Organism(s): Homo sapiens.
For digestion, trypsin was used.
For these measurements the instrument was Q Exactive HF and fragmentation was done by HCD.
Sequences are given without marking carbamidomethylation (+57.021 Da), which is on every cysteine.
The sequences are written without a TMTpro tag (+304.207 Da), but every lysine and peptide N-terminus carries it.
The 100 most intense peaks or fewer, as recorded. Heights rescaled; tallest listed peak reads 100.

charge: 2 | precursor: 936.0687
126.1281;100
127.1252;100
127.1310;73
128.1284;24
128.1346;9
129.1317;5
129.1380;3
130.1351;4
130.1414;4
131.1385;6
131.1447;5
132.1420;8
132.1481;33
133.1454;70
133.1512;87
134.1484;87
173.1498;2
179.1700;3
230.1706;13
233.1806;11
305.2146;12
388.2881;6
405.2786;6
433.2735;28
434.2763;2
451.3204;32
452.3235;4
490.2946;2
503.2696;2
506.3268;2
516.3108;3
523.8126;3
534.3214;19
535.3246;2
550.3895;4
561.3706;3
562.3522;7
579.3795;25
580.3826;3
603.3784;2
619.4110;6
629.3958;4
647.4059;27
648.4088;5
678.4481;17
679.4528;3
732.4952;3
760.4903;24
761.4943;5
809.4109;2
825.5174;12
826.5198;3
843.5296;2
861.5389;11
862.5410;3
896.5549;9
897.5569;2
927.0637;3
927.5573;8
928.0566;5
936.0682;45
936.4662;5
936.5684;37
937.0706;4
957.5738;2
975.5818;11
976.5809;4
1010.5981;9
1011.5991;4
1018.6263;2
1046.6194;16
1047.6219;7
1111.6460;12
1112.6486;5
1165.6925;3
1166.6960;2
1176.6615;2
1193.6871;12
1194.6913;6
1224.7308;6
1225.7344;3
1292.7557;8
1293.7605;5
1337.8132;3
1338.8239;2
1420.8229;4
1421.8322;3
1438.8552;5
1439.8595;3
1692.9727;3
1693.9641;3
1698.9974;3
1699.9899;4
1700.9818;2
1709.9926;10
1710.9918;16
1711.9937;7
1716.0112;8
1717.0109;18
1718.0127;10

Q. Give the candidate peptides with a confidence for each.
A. QTLLTNAFVQK
Probability: 0.99

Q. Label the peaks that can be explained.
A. reporter ion 126.1281, reporter ion 127.1252, reporter ion 127.1310, reporter ion 128.1284, reporter ion 128.1346, reporter ion 129.1317, reporter ion 129.1380, reporter ion 130.1351, reporter ion 130.1414, reporter ion 131.1385, reporter ion 131.1447, reporter ion 132.1420, reporter ion 132.1481, reporter ion 133.1454, reporter ion 133.1512, reporter ion 134.1484, whole tag 305.2146, a1+ 405.2786, b1+ 433.2735, b1+ isotope 434.2763, y1+ 451.3204, y1+ isotope 452.3235, a2+ 506.3268, b2-H2O+ 516.3108, b2+ 534.3214, b2+ isotope 535.3246, y2-H2O+ 561.3706, y2-NH3+ 562.3522, y2+ 579.3795, y2+ isotope 580.3826, a3+ 619.4110, b3-H2O+ 629.3958, b3+ 647.4059, b3+ isotope 648.4088, y3+ 678.4481, y3+ isotope 679.4528, a4+ 732.4952, b4+ 760.4903, b4+ isotope 761.4943, y4+ 825.5174, y4+ isotope 826.5198, b5-H2O+ 843.5296, b5+ 861.5389, b5+ isotope 862.5410, y5+ 896.5549, y5+ isotope 897.5569, precursor-H2O++ 927.0637, precursor-NH3++ 927.5573, precursor-NH3++ isotope 928.0566, precursor++ 936.0682, precursor++ isotope 936.5684, precursor++ 2nd isotope 937.0706, b6-H2O+ 957.5738, b6+ 975.5818, b6+ isotope 976.5809, y6+ 1010.5981, y6+ isotope 1011.5991, a7+ 1018.6263, b7+ 1046.6194, b7+ isotope 1047.6219, y7+ 1111.6460, y7+ isotope 1112.6486, a8+ 1165.6925, a8+ isotope 1166.6960, b8-NH3+ 1176.6615, b8+ 1193.6871, b8+ isotope 1194.6913, y8+ 1224.7308, y8+ isotope 1225.7344, b9+ 1292.7557, b9+ isotope 1293.7605, y9+ 1337.8132, y9+ isotope 1338.8239, b10+ 1420.8229, b10+ isotope 1421.8322, y10+ 1438.8552, y10+ isotope 1439.8595

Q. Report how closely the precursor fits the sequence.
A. The m/z should be 936.0659 in theory, so the error is +2.9 ppm.

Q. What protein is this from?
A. Kinetochore-associated protein 1 (KNTC1, P50748), residues 117 to 127.

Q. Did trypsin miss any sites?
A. Missed sites: 0.

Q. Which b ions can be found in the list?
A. b1, b2, b3, b4, b5, b6, b7, b8, b9 and b10.